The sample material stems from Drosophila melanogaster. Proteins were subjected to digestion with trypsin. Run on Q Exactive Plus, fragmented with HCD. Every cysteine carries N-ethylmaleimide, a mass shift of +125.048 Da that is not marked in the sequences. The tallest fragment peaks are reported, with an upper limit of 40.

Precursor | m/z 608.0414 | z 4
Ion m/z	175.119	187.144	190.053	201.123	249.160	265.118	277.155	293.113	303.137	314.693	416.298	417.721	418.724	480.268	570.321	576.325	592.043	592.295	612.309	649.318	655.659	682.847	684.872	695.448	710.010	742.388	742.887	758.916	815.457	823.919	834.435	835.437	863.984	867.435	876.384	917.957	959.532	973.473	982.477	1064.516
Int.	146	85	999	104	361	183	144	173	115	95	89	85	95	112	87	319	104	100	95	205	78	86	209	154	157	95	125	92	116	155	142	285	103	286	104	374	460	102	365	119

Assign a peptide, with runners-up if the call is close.
  (ac)-M(ox)IYETSYDSGHKPFSPDLKR [0.99]

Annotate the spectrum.
y1 (175.12); b1 (190.05); int(IY-28) (249.16); int(YE-28) (265.12); int(IY) (277.16); int(YE) (293.11); b2 (303.14); y5^2 (314.69); y3 (416.30); y8^2 (480.27); precursor-64^4 (592.04); precursor-64^4 13C (592.30); y16^3 (612.31); y12^2 (684.87); y13^2 (742.39); y13^2 13C (742.89); y14^2 (823.92); y15^2 (867.44); y16^2 (917.96); y8 (959.53); y17-18^2 (973.47); y17^2 (982.48)

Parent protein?
IP11961p (Dmel\CG13794, Q9VLY4), residues 1 to 20.

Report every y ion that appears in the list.
y1, y3, y5, y8, y12, y13, y14, y15, y16 and y17.

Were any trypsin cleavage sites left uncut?
missed=1; after K19.